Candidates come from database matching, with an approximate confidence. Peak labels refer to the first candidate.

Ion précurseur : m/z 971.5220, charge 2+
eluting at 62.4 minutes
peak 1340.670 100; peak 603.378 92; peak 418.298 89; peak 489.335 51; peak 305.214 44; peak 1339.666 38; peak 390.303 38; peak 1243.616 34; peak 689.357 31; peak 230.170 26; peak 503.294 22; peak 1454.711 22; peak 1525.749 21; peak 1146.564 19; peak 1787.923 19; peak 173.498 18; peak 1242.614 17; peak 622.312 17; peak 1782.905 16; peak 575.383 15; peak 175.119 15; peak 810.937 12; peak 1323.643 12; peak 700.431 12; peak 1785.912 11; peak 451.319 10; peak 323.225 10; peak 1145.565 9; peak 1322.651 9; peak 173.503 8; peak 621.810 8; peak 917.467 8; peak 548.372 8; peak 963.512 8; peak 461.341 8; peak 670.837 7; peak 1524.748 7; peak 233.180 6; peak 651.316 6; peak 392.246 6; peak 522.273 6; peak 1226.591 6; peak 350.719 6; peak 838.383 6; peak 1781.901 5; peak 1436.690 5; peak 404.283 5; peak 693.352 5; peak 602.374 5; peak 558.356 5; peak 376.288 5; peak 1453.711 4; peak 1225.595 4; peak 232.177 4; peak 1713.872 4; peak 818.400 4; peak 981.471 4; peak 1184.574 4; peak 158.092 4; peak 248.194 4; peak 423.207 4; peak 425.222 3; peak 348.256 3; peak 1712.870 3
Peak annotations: 175.12 is y1; 503.29 is y5; 689.36 is y7; 818.40 is y8; 917.47 is y9; 1145.57 is y11; 1242.61 is y12; 621.81 is y12²⁺; 1339.67 is y13; 1453.71 is y14; 1524.75 is y15; 418.30 is b1; 489.34 is b2; 603.38 is b3; 700.43 is b4; 158.09 is y1-NH3; 1225.60 is y12-NH3; 1322.65 is y13-NH3; 1436.69 is y14-NH3; 390.30 is a1; 461.34 is a2; 575.38 is a3; 423.21 is int PPPM; 425.22 is int PPMV; 522.27 is int PPPMV; 651.32 is int PPPMVE; 305.21 is whole tag; 1226.59 is y12-NH3 13C; 1323.64 is y13-NH3 13C
Call: [TMTpro]-LANPPPMVEGEGLASR (confident)
Modifications: a TMTpro tag on the N-terminus
Calculated monoisotopic mass: 1941.0314 Da
Precursor error: -1.0 ppm
Bond coverage: 10 of 15
Source protein: Ankyrin-3 (Ank3, O70511)
Location: 1038-1053
Protein's organism: Rattus norvegicus

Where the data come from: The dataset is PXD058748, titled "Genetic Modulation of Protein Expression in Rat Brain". The analysed material came from Rattus norvegicus. The sample: material: whole brain. Enzyme: trypsin. Mass spectrometer: Orbitrap Fusion. Fragmentation method: HCD.